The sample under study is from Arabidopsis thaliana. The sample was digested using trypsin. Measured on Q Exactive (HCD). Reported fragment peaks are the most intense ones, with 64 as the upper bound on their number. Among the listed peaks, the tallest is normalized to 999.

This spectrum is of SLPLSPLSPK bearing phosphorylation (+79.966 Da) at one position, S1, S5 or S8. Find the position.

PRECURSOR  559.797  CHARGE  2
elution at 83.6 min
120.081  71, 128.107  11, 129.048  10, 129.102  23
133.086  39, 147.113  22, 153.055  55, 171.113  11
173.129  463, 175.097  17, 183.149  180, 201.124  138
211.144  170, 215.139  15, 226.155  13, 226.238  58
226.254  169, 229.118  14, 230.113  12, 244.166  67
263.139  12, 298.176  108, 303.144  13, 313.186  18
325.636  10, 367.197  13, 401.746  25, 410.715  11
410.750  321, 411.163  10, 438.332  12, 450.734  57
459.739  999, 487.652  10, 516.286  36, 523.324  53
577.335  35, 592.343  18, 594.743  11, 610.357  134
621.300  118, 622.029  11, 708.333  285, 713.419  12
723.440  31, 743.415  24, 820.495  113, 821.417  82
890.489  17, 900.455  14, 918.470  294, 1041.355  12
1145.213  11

The site is S8, and the peptide is written SLPLSPLS(ph)PK. Putting the modification on S8 matches y3+ at 411.163 and y5+ at 621.300; putting it on S5 does not. For y8++ at 459.739, y6+ at 708.333 and y8+ at 918.470, S8 gives a match and placement on S1 gives none.

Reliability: 99%
Interpreted peaks: y1-H2O+ = 129.10, y1+ = 147.11, a2+ = 173.13, int LP-CO = 183.15, b2+ = 201.12, int LP = 211.14, y2-H2O+ = 226.16, y2+ = 244.17, b3+ = 298.18, y3-H3PO4+ = 313.19, y8-H3PO4++ = 410.75, y3+ = 411.16, y8-H2O++ = 450.73, y8++ = 459.74, y5-H3PO4+ = 523.32, b6-H2O+ = 577.34, y6-H3PO4+ = 610.36, y5+ = 621.30, y6+ = 708.33, y7-H3PO4+ = 723.44, y8-H3PO4+ = 820.50, y7+ = 821.42, y8-H2O+ = 900.46, y8+ = 918.47